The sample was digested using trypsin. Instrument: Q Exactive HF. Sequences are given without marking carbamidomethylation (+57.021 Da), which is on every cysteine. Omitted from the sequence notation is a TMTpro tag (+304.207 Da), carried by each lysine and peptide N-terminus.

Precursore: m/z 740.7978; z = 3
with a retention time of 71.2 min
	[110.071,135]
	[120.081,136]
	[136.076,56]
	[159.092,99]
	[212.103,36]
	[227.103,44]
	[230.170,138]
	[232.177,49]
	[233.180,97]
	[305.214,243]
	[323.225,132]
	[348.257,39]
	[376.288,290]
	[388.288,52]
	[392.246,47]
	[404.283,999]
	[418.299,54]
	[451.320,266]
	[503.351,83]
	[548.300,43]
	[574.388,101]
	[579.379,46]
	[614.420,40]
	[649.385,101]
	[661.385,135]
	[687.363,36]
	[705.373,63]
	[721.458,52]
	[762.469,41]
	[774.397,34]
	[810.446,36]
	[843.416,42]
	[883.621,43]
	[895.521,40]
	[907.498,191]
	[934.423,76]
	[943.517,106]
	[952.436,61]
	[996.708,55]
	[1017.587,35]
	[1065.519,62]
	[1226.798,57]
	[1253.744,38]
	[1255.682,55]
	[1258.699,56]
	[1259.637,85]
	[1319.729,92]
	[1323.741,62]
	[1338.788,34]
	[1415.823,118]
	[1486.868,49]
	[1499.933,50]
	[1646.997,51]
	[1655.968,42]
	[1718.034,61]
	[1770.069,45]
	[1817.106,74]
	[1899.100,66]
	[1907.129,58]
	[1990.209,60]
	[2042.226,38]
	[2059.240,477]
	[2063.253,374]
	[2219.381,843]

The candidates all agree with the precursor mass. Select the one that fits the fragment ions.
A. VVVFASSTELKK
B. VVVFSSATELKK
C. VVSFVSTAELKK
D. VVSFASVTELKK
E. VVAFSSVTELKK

E
Ion types: b and y; matched: 9 for A, 9 for B, 8 for C, 10 for D and 14 for E.

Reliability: confident
Ion assignments:
- 404.283: b_1
- 376.288: a_1
- 451.320: y_1
- 305.214: whole tag
- 120.081: Imm-F
- 574.388: b_3
- 503.351: b_2
- 1817.106: y_11
- 1718.034: y_10
- 1226.798: y_5
- 996.708: y_3
- 721.458: b_4
- 1646.997: y_9
- 1499.933: y_8
- 1770.069: b_11
- 883.621: y_2
- 895.521: b_6